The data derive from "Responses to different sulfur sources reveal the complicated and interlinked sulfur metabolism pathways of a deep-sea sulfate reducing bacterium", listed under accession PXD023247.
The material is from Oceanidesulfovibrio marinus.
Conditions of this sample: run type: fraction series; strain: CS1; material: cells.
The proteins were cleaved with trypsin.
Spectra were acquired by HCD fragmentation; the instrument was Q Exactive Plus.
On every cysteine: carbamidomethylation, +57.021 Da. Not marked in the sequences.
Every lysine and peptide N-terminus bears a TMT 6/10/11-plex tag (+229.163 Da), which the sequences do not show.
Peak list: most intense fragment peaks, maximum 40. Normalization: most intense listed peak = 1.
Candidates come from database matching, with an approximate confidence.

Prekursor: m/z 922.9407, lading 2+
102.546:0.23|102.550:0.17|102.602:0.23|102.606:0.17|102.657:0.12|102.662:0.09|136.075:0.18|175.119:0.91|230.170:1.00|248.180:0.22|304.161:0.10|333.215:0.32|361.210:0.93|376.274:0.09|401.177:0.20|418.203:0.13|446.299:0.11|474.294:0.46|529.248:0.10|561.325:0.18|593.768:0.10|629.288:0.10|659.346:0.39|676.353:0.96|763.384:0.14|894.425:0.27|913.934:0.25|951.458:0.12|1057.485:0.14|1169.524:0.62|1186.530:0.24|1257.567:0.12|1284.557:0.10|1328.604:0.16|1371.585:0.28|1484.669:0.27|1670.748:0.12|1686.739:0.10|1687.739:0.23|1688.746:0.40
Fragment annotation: 230.17 [whole tag]; 676.35 [b4]; 361.21 [b1]; 175.12 [y1]; 1169.52 [y10]; 474.29 [b2]; 659.35 [y6]; 333.22 [a1]; 1371.59 [y12]; 1484.67 [y13]; 894.43 [b6]; 913.93 [precursor-H2O²⁺]; 1186.53 [b8]; 401.18 [y3-NH3]; 136.08 [Imm-Y]; 561.33 [b3]; 1328.60 [b10]; 1057.49 [b7]; 763.38 [b5]; 418.20 [y3]; 951.46 [y8]; 1670.75 [b13]; 1257.57 [b9]; 446.30 [a2]; 304.16 [y2]; 1284.56 [y11]
Sequence: MLSDSMYEAAVNER
Probability correct: 99%
Modified residues: only the fixed ones
Elemental formula: C74[13C]4H126N19[15N]O27S2
Precursor mass error: +1.1 ppm
Bonds covered: 13 of 13
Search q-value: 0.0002
Measured neutral mass: 1843.867 Da